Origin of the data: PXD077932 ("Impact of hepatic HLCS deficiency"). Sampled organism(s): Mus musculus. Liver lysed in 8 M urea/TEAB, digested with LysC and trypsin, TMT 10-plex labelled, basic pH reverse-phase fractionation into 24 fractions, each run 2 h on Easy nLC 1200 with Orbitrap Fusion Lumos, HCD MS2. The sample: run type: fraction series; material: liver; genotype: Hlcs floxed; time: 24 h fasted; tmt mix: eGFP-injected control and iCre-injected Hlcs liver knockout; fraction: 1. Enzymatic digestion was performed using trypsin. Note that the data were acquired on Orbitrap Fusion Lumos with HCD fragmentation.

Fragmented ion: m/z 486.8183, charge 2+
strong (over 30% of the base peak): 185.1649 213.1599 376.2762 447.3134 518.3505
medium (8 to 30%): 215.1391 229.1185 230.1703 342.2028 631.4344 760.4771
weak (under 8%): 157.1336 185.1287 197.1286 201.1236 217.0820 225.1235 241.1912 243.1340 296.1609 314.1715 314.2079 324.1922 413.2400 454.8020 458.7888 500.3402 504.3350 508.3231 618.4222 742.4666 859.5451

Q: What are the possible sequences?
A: LVEIAAK[+229.1629] [very high]

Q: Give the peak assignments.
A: y1 at 376.28, y2 at 447.31, y3 at 518.35, y4 at 631.43, y5 at 760.48, y6 at 859.55, b2 at 213.16, b3 at 342.20, y3-18 at 500.34, y5-18 at 742.47, b3-18 at 324.19, a2 at 185.16, a3 at 314.21, internal IA-28 at 157.13, internal IA at 185.13, internal VE-28 at 201.12, internal EI-28 at 215.14, internal EI-18 at 225.12, internal VE at 229.12, internal EI at 243.13, internal EIA-18 at 296.16, internal EIA at 314.17, internal VEIA at 413.24, cleaved tag at 230.17

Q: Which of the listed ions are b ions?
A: b2 and b3.

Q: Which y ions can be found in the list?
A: y1, y2, y3, y4, y5 and y6.